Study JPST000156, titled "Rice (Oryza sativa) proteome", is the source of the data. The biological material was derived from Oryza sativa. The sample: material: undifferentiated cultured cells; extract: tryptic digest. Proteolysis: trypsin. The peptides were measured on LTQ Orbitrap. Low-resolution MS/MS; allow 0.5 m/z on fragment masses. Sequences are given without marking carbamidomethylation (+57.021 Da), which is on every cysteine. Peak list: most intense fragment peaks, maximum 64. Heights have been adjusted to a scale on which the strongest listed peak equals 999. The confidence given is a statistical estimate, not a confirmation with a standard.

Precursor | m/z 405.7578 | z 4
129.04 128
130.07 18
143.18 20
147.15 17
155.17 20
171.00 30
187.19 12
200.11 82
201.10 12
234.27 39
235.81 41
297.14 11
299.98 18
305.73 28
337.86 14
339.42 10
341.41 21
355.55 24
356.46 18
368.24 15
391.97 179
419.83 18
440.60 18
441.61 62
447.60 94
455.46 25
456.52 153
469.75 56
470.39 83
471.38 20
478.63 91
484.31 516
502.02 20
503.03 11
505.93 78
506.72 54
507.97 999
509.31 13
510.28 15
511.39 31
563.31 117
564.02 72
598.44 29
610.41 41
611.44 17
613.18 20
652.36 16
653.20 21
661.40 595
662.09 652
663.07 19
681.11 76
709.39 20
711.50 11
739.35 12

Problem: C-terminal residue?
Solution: Lysine (K)

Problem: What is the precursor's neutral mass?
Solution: By the relation M = (m/z − 1.00728) × 4, M is 1619.002 Da.

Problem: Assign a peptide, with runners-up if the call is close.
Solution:
1) VAKPVDVEALKPLLK (0.99)

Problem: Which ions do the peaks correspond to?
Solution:
- 129.04: y1-H2O
- 171.00: b2
- 235.81: y4++
- 305.73: b6++
- 391.97: y7++
- 447.60: y8-H2O++
- 455.46: b9++
- 456.52: y8++
- 470.39: y4
- 471.38: y4 13C
- 484.31: y13+++
- 505.93: y9++
- 507.97: y14+++
- 563.31: y10++
- 598.44: y5
- 610.41: b6
- 611.44: b6 13C
- 613.18: y11++
- 661.40: y12++
- 681.11: b13++